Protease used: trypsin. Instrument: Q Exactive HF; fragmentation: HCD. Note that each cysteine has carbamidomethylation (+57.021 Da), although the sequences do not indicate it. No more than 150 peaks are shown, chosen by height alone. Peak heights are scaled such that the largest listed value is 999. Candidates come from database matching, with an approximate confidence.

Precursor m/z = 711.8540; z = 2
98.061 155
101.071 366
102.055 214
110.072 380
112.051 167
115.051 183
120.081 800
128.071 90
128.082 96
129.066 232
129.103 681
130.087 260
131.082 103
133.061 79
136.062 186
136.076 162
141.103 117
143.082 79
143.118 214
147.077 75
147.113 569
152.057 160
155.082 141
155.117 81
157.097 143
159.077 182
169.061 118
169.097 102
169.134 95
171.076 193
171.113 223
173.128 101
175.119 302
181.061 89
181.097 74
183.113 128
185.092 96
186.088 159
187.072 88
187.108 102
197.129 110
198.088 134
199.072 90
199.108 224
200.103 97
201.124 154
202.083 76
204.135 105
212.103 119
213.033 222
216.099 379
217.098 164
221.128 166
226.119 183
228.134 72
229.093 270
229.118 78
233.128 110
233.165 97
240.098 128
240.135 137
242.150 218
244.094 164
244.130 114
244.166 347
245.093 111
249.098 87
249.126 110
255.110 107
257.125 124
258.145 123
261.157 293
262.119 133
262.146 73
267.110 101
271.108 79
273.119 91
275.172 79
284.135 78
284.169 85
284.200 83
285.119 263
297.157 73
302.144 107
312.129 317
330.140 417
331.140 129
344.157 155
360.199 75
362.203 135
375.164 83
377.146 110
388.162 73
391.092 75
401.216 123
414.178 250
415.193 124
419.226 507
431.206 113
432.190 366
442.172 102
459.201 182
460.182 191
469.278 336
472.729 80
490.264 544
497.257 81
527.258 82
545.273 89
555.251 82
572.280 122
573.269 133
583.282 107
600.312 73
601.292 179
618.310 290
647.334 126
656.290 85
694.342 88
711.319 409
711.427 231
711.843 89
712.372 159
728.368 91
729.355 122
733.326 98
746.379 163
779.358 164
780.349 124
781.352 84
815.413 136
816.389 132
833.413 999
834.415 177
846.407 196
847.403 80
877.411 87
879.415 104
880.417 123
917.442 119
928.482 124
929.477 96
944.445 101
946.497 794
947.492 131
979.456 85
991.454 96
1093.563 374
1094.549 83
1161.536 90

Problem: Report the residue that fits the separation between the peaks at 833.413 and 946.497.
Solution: Between the peaks lies a gap of 113.084, matching leucine or isoleucine (L/I), for which the residue mass is 113.084.

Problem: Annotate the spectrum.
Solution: 101.071: imm Q | 115.051: b(2) | 120.081: imm F | 129.066: int(AG) | 129.103: y(1)-H2O | 130.087: y(1)-NH3 | 131.082: int(GT-CO) | 147.113: y(1) | 159.077: int(GT) | 173.128: int(LS-CO) | 183.113: int(LS-H2O) | 198.088: int(NT-H2O) | 200.103: int(QA) | 201.124: int(LS) | 216.099: int(NT) | 229.093: b(3) | 244.130: y(2)-NH3 | 255.110: int(GNT-H2O) | 257.125: int(QQ) | 261.157: y(2) | 273.119: int(GNT) | 302.144: a(4) | 312.129: b(4)-H2O | 330.140: b(4) | 344.157: int(SQQ) | 362.203: y(3) | 401.216: y(4)-H2O | 415.193: int(SQQA) | 419.226: y(4) | 459.201: b(5)-H2O | 460.182: b(5)-NH3 | 490.264: y(5) | 572.280: b(6)-H2O | 573.269: b(6)-NH3 | 600.312: y(6)-H2O | 601.292: y(6)-NH3 | 728.368: y(7)-H2O | 729.355: y(7)-NH3 | 746.379: y(7) | 816.389: y(8)-NH3 | 833.413: y(8) | 834.415: y(8)+i | 928.482: y(9)-H2O | 946.497: y(9) | 1093.563: y(10)

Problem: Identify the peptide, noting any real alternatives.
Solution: GGNTFLSQQAGTNK
ID confidence: 99%

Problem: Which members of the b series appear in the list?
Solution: b2, b3 and b4.

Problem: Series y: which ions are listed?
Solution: y1, y2, y3, y4, y5, y7, y8, y9 and y10.